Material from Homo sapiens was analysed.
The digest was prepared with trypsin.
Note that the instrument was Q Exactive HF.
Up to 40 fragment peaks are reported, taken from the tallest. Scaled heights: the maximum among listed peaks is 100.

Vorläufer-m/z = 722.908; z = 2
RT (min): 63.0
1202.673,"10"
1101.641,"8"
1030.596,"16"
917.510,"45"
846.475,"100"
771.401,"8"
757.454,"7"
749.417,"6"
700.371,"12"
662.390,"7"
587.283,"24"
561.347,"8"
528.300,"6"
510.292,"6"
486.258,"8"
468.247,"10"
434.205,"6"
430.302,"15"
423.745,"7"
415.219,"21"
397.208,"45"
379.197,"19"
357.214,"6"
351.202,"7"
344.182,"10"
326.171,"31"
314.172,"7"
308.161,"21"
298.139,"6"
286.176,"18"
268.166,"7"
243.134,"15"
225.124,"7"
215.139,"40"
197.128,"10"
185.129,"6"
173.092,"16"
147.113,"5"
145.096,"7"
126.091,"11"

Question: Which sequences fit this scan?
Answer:
1. EITALAPSTMK[+42.0106]IK: 0.98

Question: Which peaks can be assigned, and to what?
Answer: 126.091 is immonium K(ac)-NH3, 145.096 is int TA-CO, 147.113 is y1, 173.092 is int TA, 185.129 is int AL, 215.139 is a2, 225.124 is b2-H2O, 243.134 is b2, 268.166 is int ITA-H2O, 286.176 is int ITA, 326.171 is b3-H2O, 344.182 is b3, 357.214 is int TALA, 397.208 is b4-H2O, 415.219 is b4, 423.745 is y7 2+, 430.302 is y3, 510.292 is b5-H2O, 528.300 is b5, 561.347 is y4, 587.283 is int PSTMK[+42.0106], 662.390 is y5, 700.371 is int PSTMK[+42.0106]I, 749.417 is y6, 846.475 is y7, 917.510 is y8, 1030.596 is y9, 1101.641 is y10, 1202.673 is y11

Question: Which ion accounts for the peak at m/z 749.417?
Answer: Assignment for m/z 749.417: y6, i.e. the last 6 residues (STMKIK), charge 1+.